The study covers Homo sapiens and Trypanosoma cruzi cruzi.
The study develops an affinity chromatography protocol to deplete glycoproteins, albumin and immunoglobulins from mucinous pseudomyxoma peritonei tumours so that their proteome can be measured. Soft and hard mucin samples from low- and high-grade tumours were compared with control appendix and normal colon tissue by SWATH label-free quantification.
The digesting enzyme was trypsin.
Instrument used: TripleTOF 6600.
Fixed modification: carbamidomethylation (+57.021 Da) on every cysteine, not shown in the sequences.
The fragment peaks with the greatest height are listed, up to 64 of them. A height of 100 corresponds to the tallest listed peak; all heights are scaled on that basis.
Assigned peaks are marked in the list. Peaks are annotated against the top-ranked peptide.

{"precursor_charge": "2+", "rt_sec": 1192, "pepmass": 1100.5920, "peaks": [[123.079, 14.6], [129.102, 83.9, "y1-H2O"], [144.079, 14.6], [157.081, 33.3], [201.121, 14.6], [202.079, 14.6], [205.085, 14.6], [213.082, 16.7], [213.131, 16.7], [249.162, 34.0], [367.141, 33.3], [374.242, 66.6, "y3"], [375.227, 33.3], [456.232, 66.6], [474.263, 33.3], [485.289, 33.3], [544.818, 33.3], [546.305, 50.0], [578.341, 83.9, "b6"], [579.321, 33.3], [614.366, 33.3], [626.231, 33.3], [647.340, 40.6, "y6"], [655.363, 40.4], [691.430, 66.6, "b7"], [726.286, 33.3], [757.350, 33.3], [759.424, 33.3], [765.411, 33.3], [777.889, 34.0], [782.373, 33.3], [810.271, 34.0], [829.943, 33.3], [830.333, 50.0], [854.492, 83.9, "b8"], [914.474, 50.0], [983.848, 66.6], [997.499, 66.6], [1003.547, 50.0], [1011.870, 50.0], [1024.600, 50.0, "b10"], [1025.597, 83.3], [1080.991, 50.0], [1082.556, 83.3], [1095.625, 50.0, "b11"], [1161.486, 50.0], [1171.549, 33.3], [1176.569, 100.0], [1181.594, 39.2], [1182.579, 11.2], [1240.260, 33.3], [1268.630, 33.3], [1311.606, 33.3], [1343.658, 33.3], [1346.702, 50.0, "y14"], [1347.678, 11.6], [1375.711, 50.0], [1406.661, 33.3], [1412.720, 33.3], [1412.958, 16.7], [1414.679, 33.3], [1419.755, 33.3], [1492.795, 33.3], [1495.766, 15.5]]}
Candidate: KAGIAHLYGIAGSTNVTGDQVK (0.90)
PTMs: none
Chemical formula: C96H158N28O31
Monoisotopic mass: 2199.1648 Da
From protein: Fructose-1,6-bisphosphatase 1 (FBP1, P09467)
Residues: 51-72
Order not fixed by the main ion series: K1-H6, G9-I10, G12-V16, T17-D19, Q20-K22